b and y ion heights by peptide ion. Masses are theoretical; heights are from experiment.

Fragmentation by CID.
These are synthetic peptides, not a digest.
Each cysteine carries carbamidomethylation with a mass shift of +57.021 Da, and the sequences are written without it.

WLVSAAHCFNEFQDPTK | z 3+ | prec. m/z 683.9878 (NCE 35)
300.171:102 (b2)
345.213:39 (y3)
368.187:8 (y6 2+)
383.206:15 (b7 2+)
399.239:61 (b3)
460.240:41 (y4)
463.221:16 (b8 2+)
486.271:21 (b4)
489.730:18 (y8 2+)
557.308:47 (b5)
563.264:35 (y9 2+)
588.299:62 (y5)
593.777:69 (b10 2+)
643.280:25 (y10 2+)
658.298:57 (b11 2+)
731.832:25 (b12 2+)
735.367:61 (y6)
765.404:26 (b7)
782.846:127 (y13 2+)
795.862:20 (b13 2+)
826.362:354 (y14 2+)
853.375:29 (b14 2+)
864.410:63 (y7)
875.896:999 (y15 2+)
901.901:41 (b15 2+)
925.435:12 (b8)
932.438:106 (y16 2+)
952.425:21 (b16 2+)
978.453:57 (y8)
1072.503:15 (b9)
1125.521:19 (y9)
1186.546:5 (b10)
1285.552:4 (y10)

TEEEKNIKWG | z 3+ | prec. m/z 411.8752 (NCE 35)
231.098:199 (b2)
252.152:7 (y4 2+)
262.119:49 (y2)
309.142:39 (b5 2+)
309.174:39 (y5 2+)
360.140:29 (b3)
366.164:10 (b6 2+)
373.221:41 (y6 2+)
390.214:89 (y3)
422.706:3 (b7 2+)
437.743:102 (y7 2+)
486.753:5 (b8 2+)
489.183:21 (b4)
502.264:999 (y8 2+)
566.785:336 (y9 2+)
579.793:29 (b9 2+)
617.278:65 (b5)
617.341:65 (y5)
731.321:10 (b6)
745.436:4 (y6)
844.405:4 (b7)
874.478:2 (y7)
972.500:1 (b8)

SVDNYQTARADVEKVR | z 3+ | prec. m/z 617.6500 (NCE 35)
175.119:1 (y1)
187.108:15 (b2)
201.645:1 (y3 2+)
266.166:1 (y4 2+)
274.187:3 (y2)
302.135:10 (b3)
315.700:12 (y5 2+)
373.214:2 (y6 2+)
402.282:15 (y3)
408.732:1 (y7 2+)
416.178:6 (b4)
486.783:20 (y8 2+)
518.246:8 (b9 2+)
522.301:30 (y9 2+)
531.325:21 (y4)
553.765:2 (b10 2+)
572.825:55 (y10 2+)
579.241:20 (b5)
630.393:19 (y5)
636.855:92 (y11 2+)
660.813:4 (b12 2+)
707.299:4 (b6)
718.386:92 (y12 2+)
725.334:5 (b13 2+)
745.420:9 (y6)
775.408:124 (y13 2+)
789.381:2 (b14 2+)
808.347:1 (b7)
816.457:15 (y7)
832.921:999 (y14 2+)
838.916:15 (b15 2+)
879.384:1 (b8)
882.455:2 (y15 2+)
1035.485:5 (b9)
1106.522:1 (b10)
1221.549:3 (b11)
1320.618:1 (b12)
1449.661:1 (b13)

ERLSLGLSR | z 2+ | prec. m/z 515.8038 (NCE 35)
175.119:42 (y1)
262.151:24 (y2)
273.174:2 (y5 2+)
286.151:46 (b2)
300.179:1 (b5 2+)
316.690:1 (y6 2+)
373.232:1 (y7 2+)
375.235:16 (y3)
385.232:2 (b7 2+)
399.235:10 (b3)
428.748:4 (b8 2+)
432.257:118 (y4)
451.283:999 (y8 2+)
486.267:22 (b4)
545.341:55 (y5)
599.351:24 (b5)
632.373:115 (y6)
656.373:31 (b6)
745.457:201 (y7)
769.457:91 (b7)
856.489:71 (b8)
901.558:1 (y8)

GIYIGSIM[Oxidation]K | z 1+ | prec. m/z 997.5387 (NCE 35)
294.148:170 (y2)
334.176:228 (b3)
407.232:248 (y3)
447.260:184 (b4)
494.264:287 (y4)
504.282:151 (b5)
551.286:986 (y5)
591.314:488 (b6)
664.370:829 (y6)
704.398:554 (b7)
827.433:999 (y7)
851.433:175 (b8)
940.517:19 (y8)